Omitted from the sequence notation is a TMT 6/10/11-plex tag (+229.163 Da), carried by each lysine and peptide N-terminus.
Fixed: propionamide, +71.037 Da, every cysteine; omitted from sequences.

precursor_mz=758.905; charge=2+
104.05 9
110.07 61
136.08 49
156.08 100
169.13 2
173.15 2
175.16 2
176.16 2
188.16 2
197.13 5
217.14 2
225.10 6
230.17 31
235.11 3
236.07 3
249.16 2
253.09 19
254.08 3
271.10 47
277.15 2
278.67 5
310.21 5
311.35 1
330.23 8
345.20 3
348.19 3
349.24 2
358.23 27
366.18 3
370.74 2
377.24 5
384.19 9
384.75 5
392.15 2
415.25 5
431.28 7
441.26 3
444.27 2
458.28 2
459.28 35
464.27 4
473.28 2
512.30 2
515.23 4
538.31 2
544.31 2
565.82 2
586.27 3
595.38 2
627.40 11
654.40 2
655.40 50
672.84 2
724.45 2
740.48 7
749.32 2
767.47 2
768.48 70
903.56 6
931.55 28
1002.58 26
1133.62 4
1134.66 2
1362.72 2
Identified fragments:
mz,ion
104.05,imm M
110.07,imm H
136.08,imm Y
156.08,y1
169.13,int. PV-CO
197.13,int. PV
230.17,whole tag
235.11,int. YA
249.16,int. LY-CO
253.09,y2-H2O
271.10,y2
277.15,int. LY
310.21,int. PVL
330.23,a1
348.19,int. LYA
358.23,b1
366.18,y3-H2O
384.19,y3
431.28,a2
441.26,b2-H2O
459.28,b2
473.28,int. PVLY
515.23,y4
544.31,int. PVLYA
586.27,y5
627.40,a4
655.40,b4
740.48,a5
768.48,b5
931.55,b6
1002.58,b7
1133.62,b8
Suggested sequence: QTPVLYAMLDH
Est. probability: 0.99
Other contenders: n/a
Mods: only the fixed ones
Chemical formula: C66[13C]4H110N15[15N]O19S
Calculated mass: 1515.7958 Da
Explained intensity: 88%
Cleavages seen: 9 of 10
Source protein: Myelin protein P0 (Mpz, P27573)
Residues: 215-225
Protein's organism: Mus musculus
Stretches of unproven order: P3-V4

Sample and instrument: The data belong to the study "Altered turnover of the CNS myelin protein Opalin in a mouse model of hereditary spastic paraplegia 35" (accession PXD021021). Sample organism: Mus musculus. Conditions of this sample: material: brain myelin; mixed conditions: wild type and FA2H knockout at 6, 13 and 17 months. Digestion protease: trypsin. Mass spectrometer used: LTQ Orbitrap Velos. The peak lists were processed by MaxQuant, which moves fragments of known charge to their 1+ m/z.